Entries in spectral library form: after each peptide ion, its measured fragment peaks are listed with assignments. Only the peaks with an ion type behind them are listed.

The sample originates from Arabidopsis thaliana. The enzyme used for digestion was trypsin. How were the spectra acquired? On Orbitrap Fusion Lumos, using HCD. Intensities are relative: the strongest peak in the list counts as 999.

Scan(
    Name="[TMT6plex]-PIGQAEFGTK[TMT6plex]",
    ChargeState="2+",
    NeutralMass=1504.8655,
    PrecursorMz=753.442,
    peaks=[(230.171, 999, "cleaved tag"), (376.277, 365, "y1"), (412.314, 140, "a2"), (440.309, 191, "b2"), (477.325, 50, "y2"), (497.330, 124, "b3"), (534.348, 166, "y3"), (597.396, 73, "a4"), (625.390, 186, "b4"), (681.418, 260, "y4"), (696.428, 153, "b5"), (744.440, 131, "precursor-H2O²⁺"), (744.936, 231, "precursor-NH3²⁺"), (797.481, 49, "a6"), (810.461, 158, "y5"), (825.472, 218, "b6"), (881.498, 237, "y6"), (944.543, 46, "a7"), (972.542, 142, "b7"), (1009.558, 79, "y7"), (1029.558, 65, "b8"), (1066.579, 377, "y8"), (1130.605, 66, "b9"), (1179.659, 94, "y9")]
)
Assignment confidence: 0.99

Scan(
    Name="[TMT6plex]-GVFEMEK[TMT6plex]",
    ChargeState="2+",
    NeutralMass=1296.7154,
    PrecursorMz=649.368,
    peaks=[(120.081, 53, "imm. F"), (230.171, 999, "cleaved tag"), (259.197, 56, "a1"), (287.192, 296, "b1"), (358.266, 351, "a2"), (376.277, 528, "y1"), (386.261, 448, "b2"), (505.322, 248, "y2"), (533.330, 264, "b3"), (634.378, 105, "a4"), (636.360, 415, "y3"), (640.361, 124, "precursor-H2O²⁺"), (662.373, 547, "b4"), (765.406, 327, "y4"), (793.414, 246, "b5"), (894.464, 90, "y5-H2O"), (912.471, 507, "y5"), (922.457, 385, "b6"), (1011.541, 154, "y6")]
)
Assignment confidence: 0.99